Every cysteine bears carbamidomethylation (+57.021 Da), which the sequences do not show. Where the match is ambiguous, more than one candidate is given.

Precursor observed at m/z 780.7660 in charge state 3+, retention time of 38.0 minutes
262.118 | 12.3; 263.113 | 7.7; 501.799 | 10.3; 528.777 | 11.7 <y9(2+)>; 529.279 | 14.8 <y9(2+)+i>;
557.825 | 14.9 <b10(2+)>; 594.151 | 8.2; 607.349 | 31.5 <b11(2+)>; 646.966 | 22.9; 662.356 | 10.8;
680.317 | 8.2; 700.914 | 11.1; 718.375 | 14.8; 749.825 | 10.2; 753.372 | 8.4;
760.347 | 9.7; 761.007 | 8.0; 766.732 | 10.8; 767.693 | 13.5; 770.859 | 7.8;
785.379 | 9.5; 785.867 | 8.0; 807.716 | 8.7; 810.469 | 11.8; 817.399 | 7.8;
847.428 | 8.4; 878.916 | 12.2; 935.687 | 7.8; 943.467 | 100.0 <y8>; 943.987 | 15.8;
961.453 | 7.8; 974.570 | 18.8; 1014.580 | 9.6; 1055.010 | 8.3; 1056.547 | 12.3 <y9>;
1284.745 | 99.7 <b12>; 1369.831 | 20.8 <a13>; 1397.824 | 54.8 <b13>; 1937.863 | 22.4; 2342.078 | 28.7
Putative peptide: NVTLVLHHSLVALPEPGYQPR
Confidence: about even
Neutral mass: 2339.276 Da

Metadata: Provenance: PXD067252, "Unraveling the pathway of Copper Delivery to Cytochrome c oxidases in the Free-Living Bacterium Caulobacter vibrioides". The origin of the sample is Caulobacter vibrioides NA1000. The sample: strain: NA1000; material: whole cells. Enzyme used for proteolysis: trypsin. The instrument was timsTOF Pro.